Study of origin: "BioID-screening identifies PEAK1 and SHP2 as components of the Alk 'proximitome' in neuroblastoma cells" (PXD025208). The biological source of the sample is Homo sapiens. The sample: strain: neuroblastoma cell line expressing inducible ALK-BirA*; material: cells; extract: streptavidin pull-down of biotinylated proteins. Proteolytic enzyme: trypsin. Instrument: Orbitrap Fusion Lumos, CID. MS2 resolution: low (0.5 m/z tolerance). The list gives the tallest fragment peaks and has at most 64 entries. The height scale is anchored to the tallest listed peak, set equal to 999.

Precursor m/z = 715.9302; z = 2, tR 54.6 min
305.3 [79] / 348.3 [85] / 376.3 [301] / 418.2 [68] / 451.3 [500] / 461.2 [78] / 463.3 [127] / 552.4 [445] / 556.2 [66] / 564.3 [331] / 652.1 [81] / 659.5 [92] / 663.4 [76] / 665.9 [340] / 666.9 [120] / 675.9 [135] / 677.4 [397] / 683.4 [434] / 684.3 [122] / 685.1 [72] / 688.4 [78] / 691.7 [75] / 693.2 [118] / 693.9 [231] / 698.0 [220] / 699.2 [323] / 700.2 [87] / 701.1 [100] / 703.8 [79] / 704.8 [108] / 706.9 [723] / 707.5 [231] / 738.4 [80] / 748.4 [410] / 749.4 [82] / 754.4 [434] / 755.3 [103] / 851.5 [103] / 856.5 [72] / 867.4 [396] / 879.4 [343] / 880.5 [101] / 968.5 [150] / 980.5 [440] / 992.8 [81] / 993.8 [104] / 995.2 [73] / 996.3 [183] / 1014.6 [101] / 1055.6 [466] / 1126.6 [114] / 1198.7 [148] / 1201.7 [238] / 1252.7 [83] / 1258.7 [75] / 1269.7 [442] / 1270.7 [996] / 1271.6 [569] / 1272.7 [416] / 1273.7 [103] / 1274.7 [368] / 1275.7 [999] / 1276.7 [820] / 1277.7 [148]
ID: (tmtpro)-ASTLAMTK(tmtpro) (99%)
Formula: C50[13C]14H113N11[15N]4O18S | Theoretical neutral mass: 1429.8460 Da | Backbone bonds with an ion: 7 of 7 | Protein: Golgin subfamily A member 3 (GOLGA3, Q08378) | Location: 201-208 | Species: Homo sapiens | Precursor neutral mass: 1429.846 Da | Residues whose order the peaks leave open: none
Assigned peaks:
* 451.3 = y1
* 552.4 = y2
* 683.4 = y3
* 754.4 = y4
* 867.4 = y5
* 968.5 = y6
* 1055.6 = y7
* 376.3 = b1
* 463.3 = b2
* 564.3 = b3
* 677.4 = b4
* 748.4 = b5
* 879.4 = b6
* 980.5 = b7
* 348.3 = a1
* 851.5 = a6
* 706.9 = parent-H2O++
* 684.3 = y3 isotope
* 749.4 = b5 isotope
* 755.3 = y4 isotope
* 880.5 = b6 isotope